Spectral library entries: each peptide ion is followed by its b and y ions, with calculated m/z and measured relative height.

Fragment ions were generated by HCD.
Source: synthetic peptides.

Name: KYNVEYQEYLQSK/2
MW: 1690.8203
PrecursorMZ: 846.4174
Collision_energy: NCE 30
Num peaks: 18
147.113 150 y1
234.145 559 y2
362.203 500 y3
406.208 579 b3
475.287 529 y4
505.277 939 b4
634.320 290 b5
638.351 430 y5
767.393 360 y6
797.383 200 b6
895.452 300 y7
925.441 170 b7
1054.484 180 b8
1058.515 709 y8
1187.558 929 y9
1217.547 120 b9
1286.626 999 y10
1330.631 80 b10

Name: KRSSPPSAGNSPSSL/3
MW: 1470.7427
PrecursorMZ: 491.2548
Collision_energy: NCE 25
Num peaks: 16
132.102 330 y1
219.134 519 y2
278.664 10 b5^2
306.166 20 y3
327.190 20 b6^2
370.706 10 b7^2
403.219 130 y4
406.225 40 b8^2
434.735 10 b9^2
459.267 10 b4
491.757 160 b10^2
535.273 759 b11^2
583.799 110 b12^2
627.315 999 b13^2
670.831 829 b14^2
1069.538 10 b11

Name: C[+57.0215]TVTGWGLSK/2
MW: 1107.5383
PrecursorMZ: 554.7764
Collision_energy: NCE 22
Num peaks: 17
147.113 50 y1
234.145 160 y2
262.086 490 b2
347.229 30 y3
361.154 230 b3
404.250 170 y4
424.237 20 y8^2
462.202 150 b4
519.223 10 b5
590.330 90 y5
647.351 470 y6
705.302 40 b6
748.399 999 y7
847.467 939 y8
875.408 50 b8
948.515 110 y9
962.440 30 b9

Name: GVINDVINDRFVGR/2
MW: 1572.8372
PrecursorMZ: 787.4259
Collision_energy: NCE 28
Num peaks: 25
157.097 30 b2
175.119 90 y1
232.140 60 y2
270.181 40 b3
331.209 20 y3
384.224 10 b4
432.228 20 y7^2
478.277 110 y4
488.770 30 y8^2
499.251 60 b5
538.304 999 y9^2
595.817 70 y10^2
598.320 80 b6
634.378 400 y5
652.839 50 y11^2
709.381 80 y12^2
711.404 50 b7
749.405 20 y6
863.448 20 y7
940.473 100 b9
976.532 10 y8
1096.575 30 b10
1243.643 20 b11
1342.711 30 b12
1399.733 60 b13

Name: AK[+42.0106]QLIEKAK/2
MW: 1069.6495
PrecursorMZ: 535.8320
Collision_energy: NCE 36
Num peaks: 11
147.113 400 y1
218.150 250 y2
242.150 999 b2
346.245 260 y3
370.208 280 b3
475.287 340 y4
483.293 130 b4
500.314 290 y8^2
588.372 340 y5
701.456 420 y6
829.514 480 y7

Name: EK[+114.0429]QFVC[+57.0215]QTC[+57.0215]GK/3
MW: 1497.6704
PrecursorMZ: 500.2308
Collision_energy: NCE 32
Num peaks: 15
147.113 30 y1
204.134 150 y2
324.161 10 b4^2
364.165 320 y3
372.188 100 b2
373.695 10 b5^2
377.155 130 y6^2
465.213 579 y4
500.246 180 b3
593.271 290 y5
647.315 240 b4
746.383 80 b5
753.302 999 y6
852.370 80 y7
999.439 10 y8

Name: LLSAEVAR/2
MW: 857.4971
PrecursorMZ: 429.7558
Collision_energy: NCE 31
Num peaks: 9
175.119 50 y1
227.175 90 b2
246.156 20 y2
314.207 10 b3
345.224 70 y3
474.267 60 y4
545.304 110 y5
632.336 999 y6
745.420 140 y7

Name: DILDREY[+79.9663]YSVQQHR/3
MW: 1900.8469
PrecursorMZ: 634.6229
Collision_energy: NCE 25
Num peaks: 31
175.119 70 y1
220.622 10 y3^2
229.118 180 b2
284.651 70 y4^2
312.178 90 y2
334.185 110 y5^2
342.202 20 b3
377.701 90 y6^2
440.236 180 y3
459.233 40 y7^2
493.205 70 b7^2
568.295 460 y4
574.737 30 b8^2
580.748 30 y8^2
618.253 100 b9^2
667.363 140 y5
667.787 20 b10^2
723.320 110 y10^2
731.816 20 b11^2
742.373 50 b6
754.395 160 y6
780.833 270 y11^2
837.375 999 y12^2
864.375 50 b13^2
917.459 60 y7
985.403 150 b7
1148.466 90 b8
1235.498 120 b9
1334.566 50 b10
1462.625 10 b11
1590.684 10 b12

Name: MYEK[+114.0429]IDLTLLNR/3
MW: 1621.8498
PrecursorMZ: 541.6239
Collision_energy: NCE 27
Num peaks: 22
175.119 160 y1
258.169 70 y4^2
289.162 250 y2
295.111 190 b2
308.692 60 y5^2
402.246 999 y3
424.154 60 b3
447.705 90 b6^2
515.330 969 y4
554.771 110 b8^2
600.359 210 y9^2
616.378 979 y5
664.880 230 y10^2
666.292 80 b4
729.462 360 y6
746.412 300 y11^2
779.376 100 b5
844.489 350 y7
894.403 230 b6
957.573 160 y8
1007.487 90 b7
1108.534 130 b8

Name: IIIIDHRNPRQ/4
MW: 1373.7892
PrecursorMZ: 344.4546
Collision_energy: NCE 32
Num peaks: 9
147.076 90 y1
227.175 40 b2
335.691 40 y5^2
400.230 70 y3
404.220 999 y6^2
461.734 130 y7^2
514.273 100 y4
518.276 340 y8^2
574.818 210 y9^2

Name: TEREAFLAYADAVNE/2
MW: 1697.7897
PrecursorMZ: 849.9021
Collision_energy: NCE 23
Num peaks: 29
148.060 40 y1
231.098 10 b2
262.103 999 y2
361.172 200 y3
387.199 20 b3
432.209 70 y4
459.738 40 b8^2
516.241 30 b4
541.269 170 b9^2
547.236 90 y5
576.788 130 b10^2
587.278 90 b5
618.273 160 y6
634.301 809 b11^2
669.820 799 b12^2
719.354 260 b13^2
734.347 160 b6
776.376 80 b14^2
781.336 170 y7
847.431 330 b7
852.373 90 y8
918.468 549 b8
965.457 40 y9
1081.531 380 b9
1112.526 20 y10
1152.568 230 b10
1267.595 160 b11
1338.632 310 b12
1437.701 519 b13

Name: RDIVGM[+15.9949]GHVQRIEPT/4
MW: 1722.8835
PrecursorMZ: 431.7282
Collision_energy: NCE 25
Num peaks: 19
120.066 140 y1
217.118 220 y2
242.648 20 b4^2
272.135 200 b2
385.219 999 b3
422.556 20 b11^3
447.231 20 y12^3
460.251 20 b12^3
484.288 50 b4
490.270 20 y8^2
503.265 490 b13^3
518.780 50 y9^2
541.309 50 b5
592.298 50 y10^2
615.346 20 y5
620.809 669 y11^2
670.343 40 y12^2
743.405 20 y6
842.473 20 y7

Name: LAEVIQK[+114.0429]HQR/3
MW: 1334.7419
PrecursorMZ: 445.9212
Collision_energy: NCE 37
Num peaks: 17
175.119 290 y1
185.128 280 b2
220.622 20 y3^2
303.178 360 y2
314.171 60 b3
341.691 50 y4^2
405.720 80 y5^2
413.239 40 b4
440.236 599 y3
462.262 310 y6^2
511.796 140 y7^2
576.318 40 y8^2
611.836 70 y9^2
682.374 719 y4
810.433 999 y5
923.517 719 y6
1022.585 210 y7

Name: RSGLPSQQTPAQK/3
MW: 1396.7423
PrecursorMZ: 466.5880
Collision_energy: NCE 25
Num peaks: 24
147.113 50 y1
222.134 50 y4^2
256.153 150 b5^2
272.658 30 y5^2
275.171 40 y2
299.669 50 b6^2
301.162 30 b3
336.687 30 y6^2
346.208 30 y3
363.698 40 b7^2
400.717 30 y7^2
414.246 999 b4
427.728 70 b8^2
443.261 430 y4
478.251 110 b9^2
492.759 100 y9^2
544.309 310 y5
598.331 200 b6
672.367 290 y6
726.389 130 b7
800.426 50 y7
854.448 30 b8
887.458 30 y8
955.496 20 b9